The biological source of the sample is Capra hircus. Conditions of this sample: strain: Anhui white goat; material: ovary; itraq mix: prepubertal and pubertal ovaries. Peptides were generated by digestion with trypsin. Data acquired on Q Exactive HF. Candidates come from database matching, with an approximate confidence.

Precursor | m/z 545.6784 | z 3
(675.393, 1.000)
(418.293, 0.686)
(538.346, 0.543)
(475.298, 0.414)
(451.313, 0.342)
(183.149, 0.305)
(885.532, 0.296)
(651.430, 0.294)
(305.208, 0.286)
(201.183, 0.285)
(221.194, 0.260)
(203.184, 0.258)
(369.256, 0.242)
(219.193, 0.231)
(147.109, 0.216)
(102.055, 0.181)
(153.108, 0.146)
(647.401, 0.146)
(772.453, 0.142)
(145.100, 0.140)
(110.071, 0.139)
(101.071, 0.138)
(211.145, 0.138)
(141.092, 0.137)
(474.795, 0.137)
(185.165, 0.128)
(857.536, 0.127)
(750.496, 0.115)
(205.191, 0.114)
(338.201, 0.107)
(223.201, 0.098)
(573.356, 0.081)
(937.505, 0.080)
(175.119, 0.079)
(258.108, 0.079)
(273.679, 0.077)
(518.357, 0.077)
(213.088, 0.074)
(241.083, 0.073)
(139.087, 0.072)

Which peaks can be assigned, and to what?
451.313,y1 +K[iTRAQ8plex]
538.346,y2 +S
651.430,y3 +L
750.496,y4 +V
418.293,b1 +[iTRAQ8plex]-L
675.393,b3 +QE
772.453,b4 +P
885.532,b5 +I
518.357,a2
647.401,a3
857.536,a5
183.149,int. PI-CO
211.145,int. PI
258.108,int. QE
101.071,Q immonium
102.055,E immonium
305.208,cleaved tag

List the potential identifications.
- [iTRAQ8plex]-LQEPIVLSK[iTRAQ8plex]: 99%

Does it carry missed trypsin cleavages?
Zero.

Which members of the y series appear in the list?
y1, y2, y3 and y4.